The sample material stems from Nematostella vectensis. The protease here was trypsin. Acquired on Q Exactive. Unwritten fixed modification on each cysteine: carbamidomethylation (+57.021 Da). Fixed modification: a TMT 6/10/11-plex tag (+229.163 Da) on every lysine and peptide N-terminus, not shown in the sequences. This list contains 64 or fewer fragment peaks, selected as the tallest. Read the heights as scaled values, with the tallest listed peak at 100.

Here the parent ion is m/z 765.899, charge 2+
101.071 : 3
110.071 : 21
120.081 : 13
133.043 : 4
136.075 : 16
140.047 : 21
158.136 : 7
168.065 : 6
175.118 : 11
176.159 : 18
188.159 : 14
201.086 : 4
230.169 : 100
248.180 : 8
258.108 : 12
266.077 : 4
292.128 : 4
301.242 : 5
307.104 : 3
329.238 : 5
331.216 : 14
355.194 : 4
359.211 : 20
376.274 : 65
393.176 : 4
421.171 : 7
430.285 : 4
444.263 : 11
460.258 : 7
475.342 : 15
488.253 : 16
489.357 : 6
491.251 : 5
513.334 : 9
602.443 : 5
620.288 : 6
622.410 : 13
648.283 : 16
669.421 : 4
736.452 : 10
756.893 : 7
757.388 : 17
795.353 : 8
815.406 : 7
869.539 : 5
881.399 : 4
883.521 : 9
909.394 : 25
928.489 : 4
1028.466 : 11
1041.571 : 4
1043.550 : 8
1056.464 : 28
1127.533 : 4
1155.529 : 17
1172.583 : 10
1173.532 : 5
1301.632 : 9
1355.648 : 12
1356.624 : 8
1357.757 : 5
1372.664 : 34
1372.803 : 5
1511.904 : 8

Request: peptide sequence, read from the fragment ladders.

The 2+ precursor at m/z 765.899 corresponds to a neutral mass of 1529.783 Da.

From a start of water plus a proton (19.018), the y ions read from the C-terminal end:
y1 376.274: +357.256 = K(+229.16)
y2 475.342: +99.068 = V
y3 622.410: +147.068 = F
y4 736.452: +114.042 = N
y5 883.521: +147.069 = F
y6 1043.550: +160.029 = C(+57.02)
y7 1172.583: +129.033 = E
Difference between MH+ and the last y ion: 358.21 = E with the terminal +229.16

b series, read from the N-terminus, starting from a proton (1.007):
b1 359.211: +358.204 = E with the terminal +229.16
b2 488.253: +129.042 = E
b3 648.283: +160.030 = C(+57.02)
b4 795.353: +147.070 = F
b5 909.394: +114.041 = N
b6 1056.464: +147.070 = F
b7 1155.529: +99.065 = V
Gap from the last b ion to MH+ - H2O: 357.25 = K(+229.16)

The matched peptide is EECFNFVK, calculated mass 1529.795 Da.

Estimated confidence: good
Fragment annotation: 230.169 intact tag, 376.274 y1, 1056.464 b6, 909.394 b5, 359.211 b1, 757.388 precursor-NH3 2+, 1155.529 b7, 488.253 b2, 648.283 b3, 475.342 y2, 331.216 a1, 622.410 y3, 120.081 immonium F, 1028.466 a6, 736.452 y4, 1172.583 y7, 883.521 y5, 1043.550 y6, 795.353 b4, 756.893 precursor-H2O 2+, 460.258 a2, 620.288 a3, 881.399 a5, 133.043 immonium C(cam), 1127.533 a7